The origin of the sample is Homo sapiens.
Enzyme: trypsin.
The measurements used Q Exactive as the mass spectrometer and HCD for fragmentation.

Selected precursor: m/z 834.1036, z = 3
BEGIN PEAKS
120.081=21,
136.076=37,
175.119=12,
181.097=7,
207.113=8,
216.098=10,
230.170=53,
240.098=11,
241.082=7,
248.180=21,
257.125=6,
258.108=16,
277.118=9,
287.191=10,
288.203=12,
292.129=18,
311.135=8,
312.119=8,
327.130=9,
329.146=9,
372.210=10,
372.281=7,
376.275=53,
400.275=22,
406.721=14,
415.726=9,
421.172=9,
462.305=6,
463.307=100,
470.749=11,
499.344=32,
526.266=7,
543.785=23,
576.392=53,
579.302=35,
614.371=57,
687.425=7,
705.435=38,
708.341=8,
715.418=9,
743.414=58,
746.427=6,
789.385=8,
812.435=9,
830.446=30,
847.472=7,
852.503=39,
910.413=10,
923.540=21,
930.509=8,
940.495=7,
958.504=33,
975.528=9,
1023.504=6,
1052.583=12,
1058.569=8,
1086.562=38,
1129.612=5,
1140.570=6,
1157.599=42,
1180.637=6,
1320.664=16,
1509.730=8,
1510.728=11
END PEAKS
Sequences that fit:
* [TMT6plex]-GIVDQ[Deamidated]SQQAYQEAFEISK[TMT6plex]: near certain
Matched intensity: 78% | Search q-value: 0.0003 | Source protein: 14-3-3 protein zeta/delta (YWHAZ, P63104) | Position in protein: 140-157
Interpreted peaks:
120.081 → immonium F
136.076 → immonium Y
216.098 → int SQ
230.170 → tag ion
240.098 → int QE-H2O
257.125 → int QQ
258.108 → int QE
277.118 → int FE
287.191 → b1
292.129 → int YQ
311.135 → int QEA-H2O
329.146 → int QEA
372.281 → a2
376.275 → y1
400.275 → b2
421.172 → int YQE
463.307 → y2
499.344 → b3
576.392 → y3
614.371 → b4
687.425 → y4-H2O
705.435 → y4
715.418 → a5
743.414 → b5
812.435 → b6-H2O
830.446 → b6
852.503 → y5
923.540 → y6
930.509 → a7
940.495 → b7-H2O
958.504 → b7
1052.583 → y7
1058.569 → a8
1086.562 → b8
1129.612 → a9
1140.570 → b9-NH3
1157.599 → b9
1180.637 → y8
1320.664 → b10